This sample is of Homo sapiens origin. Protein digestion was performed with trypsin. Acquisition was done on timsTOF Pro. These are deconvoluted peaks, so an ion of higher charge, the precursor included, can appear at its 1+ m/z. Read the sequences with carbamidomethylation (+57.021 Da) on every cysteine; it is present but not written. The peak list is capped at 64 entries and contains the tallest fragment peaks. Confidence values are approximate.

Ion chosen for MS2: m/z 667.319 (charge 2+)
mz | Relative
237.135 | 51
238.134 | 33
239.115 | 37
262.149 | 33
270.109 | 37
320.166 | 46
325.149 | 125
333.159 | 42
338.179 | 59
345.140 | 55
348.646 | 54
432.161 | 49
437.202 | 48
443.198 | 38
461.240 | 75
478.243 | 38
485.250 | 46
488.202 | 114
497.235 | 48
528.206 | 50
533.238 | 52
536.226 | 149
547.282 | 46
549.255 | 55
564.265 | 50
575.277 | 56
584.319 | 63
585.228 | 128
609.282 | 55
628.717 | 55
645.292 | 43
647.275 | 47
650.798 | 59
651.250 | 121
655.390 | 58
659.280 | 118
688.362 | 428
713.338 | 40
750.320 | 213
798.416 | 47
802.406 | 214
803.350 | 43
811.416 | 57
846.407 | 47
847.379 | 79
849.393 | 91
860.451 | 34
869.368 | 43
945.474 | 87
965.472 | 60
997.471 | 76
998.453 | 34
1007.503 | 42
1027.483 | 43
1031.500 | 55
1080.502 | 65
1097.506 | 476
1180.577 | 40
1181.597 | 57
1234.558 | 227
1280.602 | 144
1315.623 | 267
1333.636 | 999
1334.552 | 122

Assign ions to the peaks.
536.226	y4
651.250	y5
750.320	y6
849.393	y7
1097.506	y9
549.255	y9++
1234.558	y10
237.135	b2
338.179	b3
485.250	b4
584.319	b5
798.416	b7
1333.636	p
461.240	int(FVVD)

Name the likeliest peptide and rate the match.
  VHTFVVDCSNR	confident

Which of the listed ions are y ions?
y4, y5, y6, y7, y9 and y10.

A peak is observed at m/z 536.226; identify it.
The ion y4 gives the peak at m/z 536.226; it corresponds to the last 4 residues (CSNR), charge 1+.

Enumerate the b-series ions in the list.
b2, b3, b4, b5 and b7.

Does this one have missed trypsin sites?
There are none.